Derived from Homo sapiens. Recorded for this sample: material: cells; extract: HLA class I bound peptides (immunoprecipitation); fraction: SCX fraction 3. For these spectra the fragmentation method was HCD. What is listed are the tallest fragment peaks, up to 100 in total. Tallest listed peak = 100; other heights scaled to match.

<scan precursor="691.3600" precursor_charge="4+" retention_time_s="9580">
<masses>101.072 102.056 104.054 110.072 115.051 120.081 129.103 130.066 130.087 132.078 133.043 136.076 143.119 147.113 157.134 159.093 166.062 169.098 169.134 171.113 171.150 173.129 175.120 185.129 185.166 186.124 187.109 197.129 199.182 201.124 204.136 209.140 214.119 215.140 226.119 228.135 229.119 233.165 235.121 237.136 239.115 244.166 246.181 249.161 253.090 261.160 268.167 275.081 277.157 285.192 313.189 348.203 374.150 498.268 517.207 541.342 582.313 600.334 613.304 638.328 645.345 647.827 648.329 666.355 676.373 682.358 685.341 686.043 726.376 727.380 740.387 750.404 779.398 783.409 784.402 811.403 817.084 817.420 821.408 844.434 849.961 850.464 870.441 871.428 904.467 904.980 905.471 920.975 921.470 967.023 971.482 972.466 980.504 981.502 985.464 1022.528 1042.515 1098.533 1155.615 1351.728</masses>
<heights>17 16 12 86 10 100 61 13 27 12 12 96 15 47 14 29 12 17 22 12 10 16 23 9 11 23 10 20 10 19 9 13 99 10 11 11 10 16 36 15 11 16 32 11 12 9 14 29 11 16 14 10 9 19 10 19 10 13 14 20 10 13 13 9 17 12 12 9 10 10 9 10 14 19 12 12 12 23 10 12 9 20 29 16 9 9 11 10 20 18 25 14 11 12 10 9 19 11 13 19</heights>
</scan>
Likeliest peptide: GGVVNC[Carbamidomethyl]LEPHPHLPVLATSGLDHDVK selected as M+1
Posterior probability: 90%
Chemical formula: C121H193N35O37S
Calculated mass: 2760.4017 Da
Backbone bonds with an ion: 16 of 25
Protein match: DDB1- and CUL4-associated factor 8 (DCAF8, Q5TAQ9)
Position in protein: 478-503
Taxon: Homo sapiens
Residues whose order the peaks leave open: N5-E8, P9-H10, P11-L13, P14-V15, H23-D24
Peak assignments: {"b3": 214.12, "imm(H)": 110.07, "y1-H2O": 129.10, "y1": 147.11, "y2": 246.18, "y8": 870.44, "y1-NH3": 130.09, "y9": 971.48, "y22(3+) 13C": 817.42, "a3": 186.12, "y16(2+) 13C": 850.46, "y10": 1042.52, "y7": 783.41, "y4": 498.27, "y13": 1351.73, "y18(2+)": 967.02, "y13(2+)": 676.37, "a4": 285.19, "imm(E)": 102.06, "b4": 313.19, "y5": 613.30, "y11": 1155.62, "imm(C(cam))": 133.04, "b19-NH3(2+)": 981.50, "y22(3+)": 817.08, "int(PHPHL)": 582.31, "b2": 115.05, "y6 13C": 727.38, "y6": 726.38, "int(PHL)": 348.20, "int(NC[Carbamidomethyl]LE)": 517.21, "y16(2+)": 849.96, "int(VNC[Carbamidomethyl])": 374.15, "y19-H2O(2+)": 1022.53}